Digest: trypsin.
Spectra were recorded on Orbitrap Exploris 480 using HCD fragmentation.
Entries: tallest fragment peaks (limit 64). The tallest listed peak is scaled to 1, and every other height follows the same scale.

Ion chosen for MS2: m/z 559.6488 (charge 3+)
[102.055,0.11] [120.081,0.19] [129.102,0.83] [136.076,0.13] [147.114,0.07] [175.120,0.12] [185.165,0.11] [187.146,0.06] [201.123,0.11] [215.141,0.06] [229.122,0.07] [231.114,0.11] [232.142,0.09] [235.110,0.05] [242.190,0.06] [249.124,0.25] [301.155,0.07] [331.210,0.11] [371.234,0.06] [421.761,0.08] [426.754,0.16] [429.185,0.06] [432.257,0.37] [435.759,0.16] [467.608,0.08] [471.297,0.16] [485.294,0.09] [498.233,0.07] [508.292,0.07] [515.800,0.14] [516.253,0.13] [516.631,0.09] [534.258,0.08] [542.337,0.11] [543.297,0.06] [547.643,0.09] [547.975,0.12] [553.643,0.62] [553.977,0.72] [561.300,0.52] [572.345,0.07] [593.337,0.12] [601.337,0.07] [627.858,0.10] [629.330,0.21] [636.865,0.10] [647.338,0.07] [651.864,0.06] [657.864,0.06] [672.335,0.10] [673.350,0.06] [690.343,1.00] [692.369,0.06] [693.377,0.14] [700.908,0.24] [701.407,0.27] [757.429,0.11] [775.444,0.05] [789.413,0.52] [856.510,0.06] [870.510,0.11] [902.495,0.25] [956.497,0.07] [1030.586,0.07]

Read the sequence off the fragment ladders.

The precursor has m/z 559.6488 and charge 3+, which gives a neutral mass of 1675.925 Da.

With water plus a proton (19.018) as the starting point, the y ladder from the C-terminus reads:
y1 175.120: +156.102 = R
y2 232.142: +57.022 = G
y3 331.210: +99.068 = V
y4 432.257: +101.047 = T
y5 561.300: +129.043 = E
y6 690.343: +129.043 = E
y7 789.413: +99.070 = V
y8 902.495: +113.082 = L/I
y9 1030.586: +128.091 = K
From the last y ion to the whole peptide (MH+): 646.35 = a stretch of undetermined residues

Start at 1.007 (a proton) and follow the b series from the N-terminus:
b? 534.258: +533.251 = a stretch of undetermined residues
b? 647.338: +113.080 = L/I
b? 775.444: +128.106 = K

Putting the steps together: <gap 533.251>LKLVEETVGR. This is not a full sequence. Any L could be I.

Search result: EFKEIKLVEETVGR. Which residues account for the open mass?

EFKE weighs 533.249, for the gap of 533.251.
Calculated mass 1675.914 Da; observed 1675.925 Da.

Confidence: firm
Marked peaks: [(690.343, "y6"), (553.977, "precursor-NH3 3+"), (553.643, "precursor-H2O 3+"), (561.300, "y5"), (789.413, "y7"), (432.257, "y4"), (701.407, "y12 2+ iso1"), (249.124, "a2"), (902.495, "y8"), (700.908, "y12 2+"), (629.330, "b5-H2O"), (120.081, "immonium F"), (435.759, "b7-H2O 2+"), (515.800, "y9 2+"), (516.253, "b4-H2O"), (175.120, "y1"), (870.510, "b7-H2O"), (102.055, "a1"), (757.429, "b6-H2O"), (331.210, "y3"), (201.123, "int. TV"), (636.865, "y11 2+"), (627.858, "y11-H2O 2+"), (672.335, "y6-H2O"), (516.631, "y13 3+"), (232.142, "y2"), (485.294, "b8-H2O 2+"), (467.608, "y12 3+"), (534.258, "b4"), (1030.586, "y9"), (647.338, "b5"), (572.345, "y10 2+"), (543.297, "y5-H2O"), (775.444, "b6")]